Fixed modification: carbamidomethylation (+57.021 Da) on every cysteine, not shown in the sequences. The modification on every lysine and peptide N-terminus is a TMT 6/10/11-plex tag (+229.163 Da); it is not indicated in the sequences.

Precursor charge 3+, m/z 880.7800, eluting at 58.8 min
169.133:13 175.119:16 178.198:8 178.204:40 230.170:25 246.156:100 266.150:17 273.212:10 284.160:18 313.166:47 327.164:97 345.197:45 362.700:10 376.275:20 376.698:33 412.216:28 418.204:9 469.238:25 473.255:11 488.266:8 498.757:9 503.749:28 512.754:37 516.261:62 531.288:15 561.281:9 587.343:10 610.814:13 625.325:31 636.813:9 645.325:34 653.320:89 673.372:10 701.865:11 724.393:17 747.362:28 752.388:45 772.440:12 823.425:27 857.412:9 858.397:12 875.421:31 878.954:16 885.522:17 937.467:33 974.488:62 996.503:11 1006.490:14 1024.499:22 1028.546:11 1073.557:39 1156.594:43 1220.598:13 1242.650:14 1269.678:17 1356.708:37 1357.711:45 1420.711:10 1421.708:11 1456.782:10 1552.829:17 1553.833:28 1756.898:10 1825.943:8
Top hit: N(deam)GNHVANSPVSIM(ox)VVQSEIGDAR
Estimated probability: 99%
Monoisotopic mass: 2639.3176 Da
Precursor mass error: +0.2 ppm
Share of listed intensity explained: 80%
Source protein: Filamin-B (Flnb, Q80X90)
Residues: 1981-2003
Measured neutral mass: 2639.318 Da
Annotation: y1 (175.119), tag ion (230.170), y2 (246.156), y5++ (266.150), int SPV (284.160), b4++ (327.164), b1 (345.197), b5++ (376.698), b6++ (412.216), y4 (418.204), b7++ (469.238), a3 (488.266), b8-H2O++ (503.749), b8++ (512.754), b3 (516.261), y5 (531.288), b9++ (561.281), b10++ (610.814), a4 (625.325), b11-H2O++ (645.325), b4 (653.320), b12-H2O++ (701.865), a5 (724.393), y7 (747.362), b5 (752.388), b6 (823.425), y8-H2O (857.412), y8-NH3 (858.397), y8 (875.421), b7 (937.467), y9 (974.488), a8 (996.503), b8-H2O (1006.490), b8 (1024.499), y10 (1073.557), y11-CH4SO (1156.594), y12-CH4SO (1269.678), y13-CH4SO (1356.708), y13-CH4SO iso1 (1357.711), y15-CH4SO (1552.829), y15-CH4SO iso1 (1553.833)

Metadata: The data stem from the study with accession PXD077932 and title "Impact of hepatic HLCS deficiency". Taxonomy: Mus musculus. The protein sample was treated with trypsin for digestion. MS2 spectra: HCD, acquired on Orbitrap Fusion Lumos.